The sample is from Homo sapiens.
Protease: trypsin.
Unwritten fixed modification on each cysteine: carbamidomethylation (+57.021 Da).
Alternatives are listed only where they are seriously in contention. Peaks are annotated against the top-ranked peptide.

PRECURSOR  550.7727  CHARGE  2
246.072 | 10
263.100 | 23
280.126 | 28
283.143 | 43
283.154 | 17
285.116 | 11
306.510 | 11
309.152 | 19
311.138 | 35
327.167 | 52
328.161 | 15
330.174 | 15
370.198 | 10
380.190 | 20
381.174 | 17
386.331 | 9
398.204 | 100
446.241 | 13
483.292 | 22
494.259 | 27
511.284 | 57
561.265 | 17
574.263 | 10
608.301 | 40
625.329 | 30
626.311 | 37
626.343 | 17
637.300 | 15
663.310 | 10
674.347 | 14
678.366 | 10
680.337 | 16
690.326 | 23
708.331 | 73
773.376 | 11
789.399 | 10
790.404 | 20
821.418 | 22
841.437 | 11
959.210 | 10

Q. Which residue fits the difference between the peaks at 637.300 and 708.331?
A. Peak-to-peak difference 71.031; matches alanine (A), residue mass 71.037.

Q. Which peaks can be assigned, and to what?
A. 280.126 (y(2)) | 790.404 (y(7)) | 311.138 (b(2)) | 637.300 (b(5)) | 708.331 (b(6)) | 821.418 (b(7)) | 263.100 (y(2)-NH3) | 773.376 (y(7)-NH3) | 690.326 (b(6)-H2O) | 283.143 (a(2)) | 380.190 (a(3)) | 680.337 (a(6)) | 309.152 (int PTQ-H2O) | 327.167 (int PTQ) | 398.204 (int PTQA) | 511.284 (int PTQAL) | 625.329 (int PTQALN)

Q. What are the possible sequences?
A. YFPTQALNF
ID confidence: 95%

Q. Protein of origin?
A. ADP/ATP translocase 1 (SLC25A4, P12235), residues 81 to 89; number of other genes with the same peptide: 3.

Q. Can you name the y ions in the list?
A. y2 and y7.

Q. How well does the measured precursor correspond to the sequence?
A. Calc. m/z 550.7742, error -2.7 ppm.

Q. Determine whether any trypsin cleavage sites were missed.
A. Zero.